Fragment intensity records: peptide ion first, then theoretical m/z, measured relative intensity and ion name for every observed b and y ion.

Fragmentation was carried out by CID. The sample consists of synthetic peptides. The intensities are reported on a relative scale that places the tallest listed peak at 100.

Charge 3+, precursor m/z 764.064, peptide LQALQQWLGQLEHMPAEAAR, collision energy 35
| 932.96 | 100 | = y16^2
| 989.50 | 99 | = y17^2
| 868.93 | 76 | = y15^2
| 804.90 | 64 | = y14^2
| 655.32 | 56 | = y12^2
| 711.86 | 39 | = y13^2
| 614.33 | 22 | = y6
| 313.19 | 22 | = b3
| 242.15 | 16 | = b2
| 745.37 | 14 | = y7
| 562.78 | 13 | = y10^2
| 981.55 | 11 | = b8
| 426.27 | 9 | = b4
| 626.81 | 8 | = y11^2
| 682.39 | 8 | = b6
| 554.33 | 7 | = b5
| 441.72 | 6 | = y8^2
| 882.43 | 6 | = y8
| 838.93 | 4 | = b14^2
| 773.41 | 3 | = b13^2
| 506.24 | 3 | = y9^2
| 1166.63 | 3 | = b10
| 1011.47 | 3 | = y9
| 1038.57 | 3 | = b9
| 987.50 | 2 | = b17^2
| 1124.55 | 2 | = y10
| 1279.72 | 2 | = b11
| 1309.63 | 2 | = y12
| 317.19 | 1 | = y3
| 1089.05 | 1 | = y19^2
| 517.27 | 1 | = y5
| 1058.54 | 1 | = b19^2
| 922.98 | 1 | = b16^2
| 1252.61 | 1 | = y11
| 1023.02 | 1 | = b18^2
| 1408.76 | 1 | = b12
| 887.46 | 1 | = b15^2
| 1422.72 | 1 | = y13
| 446.24 | 1 | = y4
| 373.19 | 1 | = y7^2
| 259.14 | 1 | = y5^2
| 1545.82 | 1 | = b13
| 1736.85 | 1 | = y15
| 1864.91 | 1 | = y16

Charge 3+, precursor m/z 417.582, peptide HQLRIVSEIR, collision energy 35
| 557.34 | 100 | = y9^2
| 288.20 | 93 | = y2
| 482.27 | 62 | = b8^2
| 493.31 | 58 | = y8^2
| 504.28 | 17 | = y4
| 268.16 | 12 | = b4^2
| 374.23 | 12 | = b6^2
| 266.12 | 10 | = b2
| 175.12 | 8 | = y1
| 538.81 | 5 | = b9^2
| 603.35 | 5 | = y5
| 324.70 | 5 | = b5^2
| 716.43 | 4 | = y6
| 436.77 | 4 | = y7^2
| 963.54 | 2 | = b8
| 379.21 | 2 | = b3
| 648.39 | 2 | = b5
| 747.46 | 1 | = b6
| 535.31 | 1 | = b4
| 302.18 | 1 | = y5^2
| 834.49 | 1 | = b7
| 252.64 | 1 | = y4^2
| 144.61 | 1 | = y2^2
| 417.75 | 1 | = b7^2
| 209.13 | 1 | = y3^2

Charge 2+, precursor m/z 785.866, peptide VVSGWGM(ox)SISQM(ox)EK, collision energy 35
| 686.80 | 100 | = y12^2
| 638.28 | 46 | = y5
| 1042.45 | 40 | = y9
| 838.40 | 24 | = y7
| 529.28 | 15 | = b5
| 933.45 | 12 | = b9
| 423.19 | 9 | = y3
| 751.37 | 8 | = y6
| 1372.59 | 8 | = y12
| 736.33 | 8 | = y13^2
| 985.43 | 8 | = y8
| 643.28 | 7 | = y11^2
| 733.33 | 7 | = b7
| 1285.56 | 6 | = y11
| 551.25 | 5 | = y4
| 614.77 | 5 | = y10^2
| 1228.53 | 5 | = y10
| 1424.62 | 4 | = b13
| 586.30 | 4 | = b6
| 1148.54 | 3 | = b11
| 820.37 | 3 | = b8
| 1295.58 | 3 | = b12
| 1020.48 | 2 | = b10
| 286.18 | 2 | = b3
| 493.22 | 1 | = y8^2
| 276.16 | 1 | = y2
| 343.20 | 1 | = b4
| 521.73 | 1 | = y9^2
| 1471.66 | 1 | = y13

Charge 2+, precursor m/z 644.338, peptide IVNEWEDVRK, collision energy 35
| 538.26 | 100 | = y8^2
| 832.43 | 62 | = y6
| 1075.52 | 57 | = y8
| 402.28 | 45 | = y3
| 587.80 | 38 | = y9^2
| 517.31 | 19 | = y4
| 961.47 | 18 | = y7
| 456.25 | 13 | = b4
| 886.39 | 13 | = b7
| 1141.56 | 11 | = b9
| 213.16 | 8 | = b2
| 303.21 | 7 | = y2
| 327.20 | 7 | = b3
| 416.72 | 6 | = y6^2
| 571.29 | 5 | = b9^2
| 771.37 | 4 | = b6
| 481.24 | 4 | = y7^2
| 1174.59 | 2 | = y9
| 985.46 | 1 | = b8
| 646.35 | 1 | = y5

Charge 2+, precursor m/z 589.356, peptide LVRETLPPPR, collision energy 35
| 466.28 | 100 | = y4
| 712.44 | 77 | = b6
| 809.45 | 58 | = y7
| 809.49 | 58 | = b7
| 680.41 | 34 | = y6
| 369.22 | 28 | = y3
| 369.26 | 28 | = b3
| 532.81 | 20 | = y9^2
| 1003.59 | 18 | = b9
| 498.30 | 18 | = b4
| 483.28 | 17 | = y8^2
| 453.77 | 14 | = b8^2
| 175.12 | 11 | = y1
| 599.35 | 10 | = b5
| 405.23 | 9 | = y7^2
| 405.25 | 9 | = b7^2
| 213.16 | 7 | = b2
| 272.17 | 7 | = y2
| 502.30 | 7 | = b9^2
| 906.54 | 5 | = b8
| 300.18 | 2 | = b5^2
| 965.55 | 2 | = y8
| 290.18 | 1 | = y5^2
| 1064.62 | 1 | = y9